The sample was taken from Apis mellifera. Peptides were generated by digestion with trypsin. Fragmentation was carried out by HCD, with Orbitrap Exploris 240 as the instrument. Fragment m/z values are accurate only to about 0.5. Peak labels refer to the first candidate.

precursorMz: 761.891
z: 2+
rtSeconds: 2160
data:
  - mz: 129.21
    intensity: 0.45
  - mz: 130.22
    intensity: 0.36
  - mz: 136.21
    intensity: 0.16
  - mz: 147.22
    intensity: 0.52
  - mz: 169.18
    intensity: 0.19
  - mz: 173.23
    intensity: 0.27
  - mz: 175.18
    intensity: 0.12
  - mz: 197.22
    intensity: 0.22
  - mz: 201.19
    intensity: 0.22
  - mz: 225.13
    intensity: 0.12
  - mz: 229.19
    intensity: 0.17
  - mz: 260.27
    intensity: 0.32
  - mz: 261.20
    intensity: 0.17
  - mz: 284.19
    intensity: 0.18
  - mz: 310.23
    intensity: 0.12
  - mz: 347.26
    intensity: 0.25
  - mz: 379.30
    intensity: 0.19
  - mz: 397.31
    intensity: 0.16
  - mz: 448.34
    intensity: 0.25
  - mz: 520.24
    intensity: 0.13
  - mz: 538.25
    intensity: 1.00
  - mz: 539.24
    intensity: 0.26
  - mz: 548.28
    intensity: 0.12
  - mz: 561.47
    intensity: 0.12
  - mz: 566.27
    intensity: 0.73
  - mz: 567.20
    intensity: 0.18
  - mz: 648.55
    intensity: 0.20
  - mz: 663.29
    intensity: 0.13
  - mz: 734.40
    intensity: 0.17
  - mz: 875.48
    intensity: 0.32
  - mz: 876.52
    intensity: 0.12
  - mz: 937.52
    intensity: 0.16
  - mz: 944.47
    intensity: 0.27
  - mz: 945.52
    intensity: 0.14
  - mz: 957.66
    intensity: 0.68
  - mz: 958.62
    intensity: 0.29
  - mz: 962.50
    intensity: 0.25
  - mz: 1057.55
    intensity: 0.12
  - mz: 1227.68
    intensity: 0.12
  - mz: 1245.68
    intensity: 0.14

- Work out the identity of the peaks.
  y1 at 147.22 | y2 at 260.27 | y3 at 347.26 | y4 at 448.34 | y5 at 561.47 | y6 at 648.55 | y9 at 957.66 | b5 at 566.27 | b6 at 663.29 | b8 at 875.48 | b9 at 962.50 | y1-H2O at 129.21 | b5-H2O at 548.28 | b9-H2O at 944.47 | b10-H2O at 1057.55 | b12-H2O at 1245.68 | a7 at 734.40 | a5 or b10(2+) at 538.25 | b5 iso1 at 567.20 | b8 iso1 at 876.52 | y9 iso1 at 958.62

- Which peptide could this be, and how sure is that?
  [-17.0265]-QDSDHPVLSLTSLK
Certainty: 0.99